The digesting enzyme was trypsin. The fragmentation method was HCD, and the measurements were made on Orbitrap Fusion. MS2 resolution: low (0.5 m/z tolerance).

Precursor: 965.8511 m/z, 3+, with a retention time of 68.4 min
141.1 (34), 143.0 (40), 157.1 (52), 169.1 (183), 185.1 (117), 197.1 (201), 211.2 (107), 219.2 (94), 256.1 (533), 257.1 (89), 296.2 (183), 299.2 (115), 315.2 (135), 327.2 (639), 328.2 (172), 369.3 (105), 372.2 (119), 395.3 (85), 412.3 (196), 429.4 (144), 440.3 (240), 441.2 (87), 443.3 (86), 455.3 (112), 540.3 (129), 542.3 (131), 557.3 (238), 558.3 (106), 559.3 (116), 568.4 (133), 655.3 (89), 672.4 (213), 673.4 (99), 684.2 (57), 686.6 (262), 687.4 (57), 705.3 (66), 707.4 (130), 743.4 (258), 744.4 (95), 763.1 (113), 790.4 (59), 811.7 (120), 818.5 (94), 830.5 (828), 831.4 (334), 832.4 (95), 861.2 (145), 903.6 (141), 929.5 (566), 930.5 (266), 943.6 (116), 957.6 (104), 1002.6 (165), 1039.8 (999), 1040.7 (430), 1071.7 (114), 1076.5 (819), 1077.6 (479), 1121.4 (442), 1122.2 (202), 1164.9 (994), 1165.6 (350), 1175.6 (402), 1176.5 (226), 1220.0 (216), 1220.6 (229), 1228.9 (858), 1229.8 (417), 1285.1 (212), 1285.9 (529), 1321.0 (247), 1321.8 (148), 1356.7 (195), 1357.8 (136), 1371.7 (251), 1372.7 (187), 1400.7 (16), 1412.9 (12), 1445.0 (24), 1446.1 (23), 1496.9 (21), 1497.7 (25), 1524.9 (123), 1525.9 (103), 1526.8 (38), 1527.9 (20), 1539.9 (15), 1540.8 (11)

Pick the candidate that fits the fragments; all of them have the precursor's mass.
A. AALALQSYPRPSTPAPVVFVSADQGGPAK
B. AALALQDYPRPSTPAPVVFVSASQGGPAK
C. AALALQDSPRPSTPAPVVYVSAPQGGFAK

Answer: A

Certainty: very strong
Peak identities:
315.2  y3
372.2  y4
429.4  y5
557.3  y6
672.4  y7
743.4  y8
830.5  y9
929.5  y10
1076.5  y11
1175.6  y12
1371.7  y14
686.6  y14++
1539.9  y16
1039.8  y21++
1121.4  y22++
1164.9  y23++
1228.9  y24++
1285.1  y25++
1321.0  y26++
143.0  b2
256.1  b3
327.2  b4
440.3  b5
568.4  b6
818.5  b8
1071.7  b10
1356.7  b13
1524.9  b15
763.1  b15++
811.7  b16++
861.2  b17++
299.2  a4
790.4  a8
1496.9  a15
412.3  a5 or y5-NH3
540.3  y6-NH3 or a6
655.3  b7 or y7-NH3
441.2  b5 isotope
558.3  y6 isotope
673.4  y7 isotope
744.4  y8 isotope
831.4  y9 isotope
930.5  y10 isotope
1077.6  y11 isotope
1176.5  y12 isotope
1357.8  b13 isotope
1372.7  y14 isotope
1525.9  b15 isotope
1540.8  y16 isotope